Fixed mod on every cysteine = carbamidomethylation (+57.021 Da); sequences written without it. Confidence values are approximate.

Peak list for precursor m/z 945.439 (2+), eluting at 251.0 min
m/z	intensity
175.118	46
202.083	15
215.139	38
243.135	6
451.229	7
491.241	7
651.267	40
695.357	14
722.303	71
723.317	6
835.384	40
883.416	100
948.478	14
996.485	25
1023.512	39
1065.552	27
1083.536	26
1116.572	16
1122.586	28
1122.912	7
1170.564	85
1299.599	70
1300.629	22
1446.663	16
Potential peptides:
#1 ELSNFESSIGMMLFER (99%)
Modifications: none | Theoretical neutral mass: 1888.8699 Da | Explained intensity: 59% | Cleavages seen: 10 of 15 | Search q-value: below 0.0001 | Protein: Transcriptional regulator, LysR family (PP_3779, Q88GE5) | Location: 37-52 | Taxon: Pseudomonas putida | Order not shown by the fragments: E1-L2, S3-N4, G10-M11, M12-L13, F14-E15
Peak identities:
175.118	46	y1
202.083	15	internal-SN
215.139	38	a2
243.135	6	b2
451.229	7	y3
491.241	7	n/a
651.267	40	n/a
695.357	14	y5
722.303	71	n/a
723.317	6	n/a
835.384	40	n/a
883.416	100	y7
948.478	14	n/a
996.485	25	y8
1023.512	39	n/a
1065.552	27	n/a
1083.536	26	y9
1116.572	16	n/a
1122.586	28	n/a
1122.912	7	n/a
1170.564	85	y10
1299.599	70	y11
1300.629	22	n/a
1446.663	16	y12

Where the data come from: Organism(s): Pseudomonas putida KT2440. The sample: strain: PaW85 (KT2440 isogenic); material: whole cells; genotype: truA deletion; medium: M9 glucose + casamino acids; time: mid-log phase. Proteins were digested with trypsin. Instrument used: LTQ Orbitrap XL.